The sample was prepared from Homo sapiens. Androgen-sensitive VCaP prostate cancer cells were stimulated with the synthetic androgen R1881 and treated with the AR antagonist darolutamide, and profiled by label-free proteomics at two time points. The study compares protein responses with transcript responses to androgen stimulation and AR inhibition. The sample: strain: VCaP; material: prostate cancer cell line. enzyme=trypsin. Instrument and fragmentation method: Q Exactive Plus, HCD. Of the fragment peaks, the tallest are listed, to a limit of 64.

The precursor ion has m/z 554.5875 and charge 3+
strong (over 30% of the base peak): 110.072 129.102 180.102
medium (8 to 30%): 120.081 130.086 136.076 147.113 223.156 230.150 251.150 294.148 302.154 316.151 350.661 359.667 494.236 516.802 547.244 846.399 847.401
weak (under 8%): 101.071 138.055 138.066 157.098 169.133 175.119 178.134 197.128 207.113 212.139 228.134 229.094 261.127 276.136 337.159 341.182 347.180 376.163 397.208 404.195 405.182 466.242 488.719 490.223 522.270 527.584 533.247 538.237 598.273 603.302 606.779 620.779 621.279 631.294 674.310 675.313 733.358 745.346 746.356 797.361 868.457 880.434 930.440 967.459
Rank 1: HINEHSFNNFQM(ox)K (0.99)
Monoisotopic mass: 1660.7416 Da; Cleavages seen: 10 of 12; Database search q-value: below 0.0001; From protein: Adenylate cyclase type 6 (ADCY6, O43306); Observed mass: 1660.741 Da; Order not fixed by the main ion series: H1-I2, N3-E4
Marked peaks: imm Q at 101.071 | imm H at 110.072 | imm F at 120.081 | y1-H2O at 129.102 | y1-NH3 at 130.086 | y1 at 147.113 | a2 at 223.156 | int. IN at 228.134 | int. NN at 229.094 | y2-CH4SO at 230.150 | b2 at 251.150 | y2-H2O at 276.136 | y2 at 294.148 | b5++ at 316.151 | b3-H2O at 347.180 | b6-H2O++ at 350.661 | b6++ at 359.667 | int. FNN at 376.163 | y3-H2O at 404.195 | y3-NH3 at 405.182 | a4 at 466.242 | b8++ at 490.223 | b4 at 494.236 | b9-H2O++ at 538.237 | b9++ at 547.244 | a5 at 603.302 | b10++ at 620.779 | b10++ 13C at 621.279 | b5 at 631.294 | y6-CH4SO at 733.358 | y6 at 797.361 | y7-CH4SO at 880.434 | y8-CH4SO at 967.459
Apparently also in the isolation window: LM(ox)TAYNSYK, 2+, precursor 553.76. Ions: b2 at 261.127 | y3 at 397.208 | y5 at 674.310 | y6 at 745.346 | y7 at 846.399